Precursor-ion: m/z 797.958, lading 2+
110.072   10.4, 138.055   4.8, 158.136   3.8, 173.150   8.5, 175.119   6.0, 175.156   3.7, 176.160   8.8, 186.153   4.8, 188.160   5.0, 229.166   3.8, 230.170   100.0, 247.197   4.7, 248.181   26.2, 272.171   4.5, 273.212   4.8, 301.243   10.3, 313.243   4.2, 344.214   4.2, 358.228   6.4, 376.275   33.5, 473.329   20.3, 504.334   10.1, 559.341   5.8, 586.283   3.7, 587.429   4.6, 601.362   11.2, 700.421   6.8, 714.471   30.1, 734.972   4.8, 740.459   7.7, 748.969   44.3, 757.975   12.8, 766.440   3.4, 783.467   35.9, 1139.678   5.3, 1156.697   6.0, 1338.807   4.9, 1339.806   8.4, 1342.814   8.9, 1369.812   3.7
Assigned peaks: {"376.275": "y1 +K[+229.1629]", "504.334": "y2 +Q", "714.471": "y4 +PI", "358.228": "b1 +[+229.1629]-Q", "1139.678": "y8-H3PO4", "783.467": "b5-H3PO4", "748.969": "prec-H3PO4²⁺", "230.170": "intact tag"}
Putative IDs:
1. [+229.1629]-QS[+79.9663]RISPIQK[+229.1629]	50%
2. [+229.1629]-QSRIS[+79.9663]PIQK[+229.1629]	50%
The site of the modification is ambiguous.
Species: Homo sapiens
Measured neutral mass: 1593.901 Da

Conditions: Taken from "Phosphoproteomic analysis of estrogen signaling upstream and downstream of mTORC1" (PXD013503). The sample material stems from Homo sapiens. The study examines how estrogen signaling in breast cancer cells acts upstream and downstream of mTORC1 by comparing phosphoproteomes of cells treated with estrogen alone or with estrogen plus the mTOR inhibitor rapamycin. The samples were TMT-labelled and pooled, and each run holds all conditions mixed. Experimental condition: strain: MCF-7; material: cells; mixed conditions: estrogen; estrogen plus rapamycin. Note that the instrument was Q Exactive.